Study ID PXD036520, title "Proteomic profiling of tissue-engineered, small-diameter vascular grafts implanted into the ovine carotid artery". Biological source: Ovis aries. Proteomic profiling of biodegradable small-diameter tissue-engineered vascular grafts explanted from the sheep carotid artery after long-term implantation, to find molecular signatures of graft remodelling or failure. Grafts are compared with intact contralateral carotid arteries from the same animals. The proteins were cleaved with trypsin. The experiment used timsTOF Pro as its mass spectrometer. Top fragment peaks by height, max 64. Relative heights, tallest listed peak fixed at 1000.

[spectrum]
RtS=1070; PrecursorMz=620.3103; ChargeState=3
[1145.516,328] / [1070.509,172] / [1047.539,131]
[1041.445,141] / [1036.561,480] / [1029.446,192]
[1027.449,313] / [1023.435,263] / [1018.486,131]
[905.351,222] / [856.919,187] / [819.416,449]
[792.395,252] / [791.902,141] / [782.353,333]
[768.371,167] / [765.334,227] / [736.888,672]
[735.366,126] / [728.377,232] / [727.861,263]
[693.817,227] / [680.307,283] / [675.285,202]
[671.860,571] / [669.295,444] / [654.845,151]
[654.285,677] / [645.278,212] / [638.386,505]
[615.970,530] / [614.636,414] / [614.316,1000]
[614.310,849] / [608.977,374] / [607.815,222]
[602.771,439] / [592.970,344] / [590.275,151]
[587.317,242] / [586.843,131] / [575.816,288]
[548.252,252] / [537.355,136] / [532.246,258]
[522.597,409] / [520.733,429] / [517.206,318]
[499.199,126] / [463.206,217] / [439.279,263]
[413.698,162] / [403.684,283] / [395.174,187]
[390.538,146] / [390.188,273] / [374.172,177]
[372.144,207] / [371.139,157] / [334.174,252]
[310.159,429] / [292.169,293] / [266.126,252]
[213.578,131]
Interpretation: QMQEIGHAYYTVYKK [60%]
Precursor neutral mass: 1857.909 Da
Peak identities: 638.386: y5; 671.860: y11^2+; 517.206: b4; 856.919: b14^2+; 727.861: y12-NH3^2+; 791.902: y13-NH3^2+; 371.139: b3-NH3; 499.199: b4-H2O; 669.295: b6-H2O; 403.684: b7-H2O^2+; 1041.445: b9-NH3; 520.733: b9-H2O^2+; 614.310: p-H2O^3+; 614.636: p-NH3^3+; 266.126: int(GHA)